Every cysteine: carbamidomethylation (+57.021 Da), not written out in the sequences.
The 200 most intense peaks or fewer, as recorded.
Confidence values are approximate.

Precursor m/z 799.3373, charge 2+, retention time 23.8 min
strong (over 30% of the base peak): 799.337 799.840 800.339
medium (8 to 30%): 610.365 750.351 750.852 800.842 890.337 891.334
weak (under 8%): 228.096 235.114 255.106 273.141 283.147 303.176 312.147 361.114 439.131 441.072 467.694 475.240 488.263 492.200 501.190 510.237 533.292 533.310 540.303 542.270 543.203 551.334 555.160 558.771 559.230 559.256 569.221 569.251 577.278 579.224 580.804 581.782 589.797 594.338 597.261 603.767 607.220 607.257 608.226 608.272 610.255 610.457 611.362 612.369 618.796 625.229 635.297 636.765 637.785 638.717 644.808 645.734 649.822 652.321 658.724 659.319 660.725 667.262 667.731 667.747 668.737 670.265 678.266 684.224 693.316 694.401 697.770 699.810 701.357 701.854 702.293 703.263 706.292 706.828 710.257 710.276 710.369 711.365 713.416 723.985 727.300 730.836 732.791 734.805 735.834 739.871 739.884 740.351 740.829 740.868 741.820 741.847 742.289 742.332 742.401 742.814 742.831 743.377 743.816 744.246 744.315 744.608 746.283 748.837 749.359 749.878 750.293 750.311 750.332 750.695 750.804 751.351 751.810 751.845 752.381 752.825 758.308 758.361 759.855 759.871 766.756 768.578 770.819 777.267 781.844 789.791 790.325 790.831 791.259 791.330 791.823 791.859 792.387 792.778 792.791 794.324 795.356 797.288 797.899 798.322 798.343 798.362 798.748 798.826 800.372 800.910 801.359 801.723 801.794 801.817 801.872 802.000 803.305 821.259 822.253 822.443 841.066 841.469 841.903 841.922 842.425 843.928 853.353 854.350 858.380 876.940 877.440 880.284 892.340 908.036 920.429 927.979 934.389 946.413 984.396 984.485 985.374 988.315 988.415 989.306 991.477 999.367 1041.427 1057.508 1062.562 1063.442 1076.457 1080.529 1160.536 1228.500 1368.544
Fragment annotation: 255.11 b2-17, 303.18 y2, 439.13 b3, 579.22 a5, 607.22 b5, 608.23 b5 13C, 610.37 y5, 678.27 b6, 741.82 y12^2, 750.35 precursor-98^2, 750.85 precursor-98^2 13C, 751.35 precursor-98^2 13C2, 790.33 precursor-18^2, 790.83 precursor-18^2 13C, 791.33 precursor-18^2 13C2, 799.34 precursor^2, 799.84 precursor^2 13C, 800.34 precursor^2 13C2, 800.84 precursor^2 13C3, 822.44 y7-98, 890.34 b8-98, 891.33 b8-98 13C, 892.34 b8-98 13C2, 920.43 y7, 988.32 b8, 991.48 y8
Candidate: DRS[Phospho]PAAET[Phospho]PPLQR, 90%
Mods: phosphorylation on S3 and phosphorylation on T8; Elemental formula: C60H102N20O27P2; Mass error: -6.1 ppm; Share of listed intensity explained: 60%; From protein: Epidermal growth factor receptor kinase substrate 8-like protein 1 (EPS8L1, Q8TE68); Residues the ladder does not order: R2-S3, P4-A5, E7-T8, P9-L11, Q12-R13

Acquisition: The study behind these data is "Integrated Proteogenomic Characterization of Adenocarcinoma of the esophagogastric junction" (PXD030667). organism=Homo sapiens. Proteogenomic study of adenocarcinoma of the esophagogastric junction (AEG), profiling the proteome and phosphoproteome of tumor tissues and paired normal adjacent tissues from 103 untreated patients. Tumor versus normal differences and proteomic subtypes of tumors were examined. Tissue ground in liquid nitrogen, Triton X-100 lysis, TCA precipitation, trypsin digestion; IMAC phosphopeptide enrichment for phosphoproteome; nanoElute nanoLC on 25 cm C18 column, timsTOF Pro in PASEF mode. Digestion was done with trypsin.